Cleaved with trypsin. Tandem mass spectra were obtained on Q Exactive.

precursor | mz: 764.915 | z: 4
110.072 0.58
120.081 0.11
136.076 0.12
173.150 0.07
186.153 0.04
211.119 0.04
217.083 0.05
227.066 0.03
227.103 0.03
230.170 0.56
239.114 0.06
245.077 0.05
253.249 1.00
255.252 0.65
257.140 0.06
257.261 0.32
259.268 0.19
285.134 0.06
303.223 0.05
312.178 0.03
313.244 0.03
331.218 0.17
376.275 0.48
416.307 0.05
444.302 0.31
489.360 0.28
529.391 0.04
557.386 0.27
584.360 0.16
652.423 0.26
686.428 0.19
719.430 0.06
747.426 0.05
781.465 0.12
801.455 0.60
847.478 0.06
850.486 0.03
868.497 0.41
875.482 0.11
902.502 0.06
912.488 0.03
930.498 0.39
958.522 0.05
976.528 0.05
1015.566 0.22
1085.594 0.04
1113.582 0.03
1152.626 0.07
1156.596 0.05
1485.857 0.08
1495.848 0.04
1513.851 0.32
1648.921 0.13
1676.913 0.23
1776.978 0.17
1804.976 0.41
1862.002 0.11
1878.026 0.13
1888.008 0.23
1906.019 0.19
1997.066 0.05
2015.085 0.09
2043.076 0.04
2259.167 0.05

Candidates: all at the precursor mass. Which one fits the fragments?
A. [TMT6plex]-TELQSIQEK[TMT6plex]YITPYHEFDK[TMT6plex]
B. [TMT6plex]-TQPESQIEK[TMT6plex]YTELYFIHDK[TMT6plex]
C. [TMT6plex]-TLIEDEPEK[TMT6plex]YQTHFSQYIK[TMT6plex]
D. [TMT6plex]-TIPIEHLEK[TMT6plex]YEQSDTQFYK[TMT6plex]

Choose C, [TMT6plex]-TLIEDEPEK[TMT6plex]YQTHFSQYIK[TMT6plex]. b and y ions matched: 2 for A, 2 for B, 16 for C and 3 for D.

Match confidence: fairly confident, 90%
Explained peaks: imm H at 110.072 | imm F at 120.081 | imm Y at 136.076 | internal-TH-CO at 211.119 | internal-ED-CO at 217.083 | internal-ED-H2O at 227.066 | internal-EP at 227.103 | cleaved tag at 230.170 | internal-TH at 239.114 | internal-ED at 245.077 | internal-HF-CO at 257.140 | internal-HF at 285.134 | a1+ at 303.223 | b1+ at 331.218 | y1+ at 376.275 | a2+ at 416.307 | b2+ at 444.302 | y2+ at 489.360 | a3+ at 529.391 | b3+ at 557.386 | internal-PEK[TMT6plex] at 584.360 | y3+ at 652.423 | b4+ at 686.428 | internal-PEK[TMT6plex]Y at 747.426 | b5+ at 801.455 | y5-NH3+ at 850.486 | internal-PEK[TMT6plex]YQ at 875.482 | a6+ at 902.502 | b6-H2O+ at 912.488 | b6+ at 930.498 | internal-PEK[TMT6plex]YQT at 976.528 | y12++ at 1015.566 | b8+ at 1156.596 | a9+ at 1485.857 | b9-H2O+ at 1495.848 | b9+ at 1513.851 | a10+ at 1648.921 | b10+ at 1676.913 | a11+ at 1776.978 | b11+ at 1804.976 | a12+ at 1878.026 | b12-H2O+ at 1888.008 | b12+ at 1906.019 | a13+ at 2015.085 | b13+ at 2043.076 | b15-H2O+ at 2259.167